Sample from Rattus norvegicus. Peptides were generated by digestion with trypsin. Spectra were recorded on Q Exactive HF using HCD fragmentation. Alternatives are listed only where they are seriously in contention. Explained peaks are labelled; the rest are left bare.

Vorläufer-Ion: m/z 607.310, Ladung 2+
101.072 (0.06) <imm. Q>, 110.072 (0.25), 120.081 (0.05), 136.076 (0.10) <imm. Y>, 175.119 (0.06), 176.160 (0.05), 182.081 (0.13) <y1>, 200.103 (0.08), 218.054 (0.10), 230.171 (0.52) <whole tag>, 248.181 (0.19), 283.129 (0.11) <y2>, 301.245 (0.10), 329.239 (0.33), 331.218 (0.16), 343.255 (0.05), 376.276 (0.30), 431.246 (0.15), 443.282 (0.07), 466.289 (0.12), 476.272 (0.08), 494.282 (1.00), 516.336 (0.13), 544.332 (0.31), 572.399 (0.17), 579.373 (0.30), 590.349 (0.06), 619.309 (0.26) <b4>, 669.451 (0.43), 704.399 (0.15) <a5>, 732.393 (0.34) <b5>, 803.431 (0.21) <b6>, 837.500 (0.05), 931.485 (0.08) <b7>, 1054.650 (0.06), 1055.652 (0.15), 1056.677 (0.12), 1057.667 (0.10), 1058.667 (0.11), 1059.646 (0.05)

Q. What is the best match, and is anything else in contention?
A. [+229.1629]-ATC[+57.0215]GIAQTY
Confidence: 98%

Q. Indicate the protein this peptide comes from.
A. Otoferlin (Otof, Q9ERC5), residues 1586 to 1594; the same sequence is also encoded elsewhere (other genes: 1).

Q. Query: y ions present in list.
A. y1 and y2.

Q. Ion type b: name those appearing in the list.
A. b4, b5, b6 and b7.

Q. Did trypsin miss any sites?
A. There are none.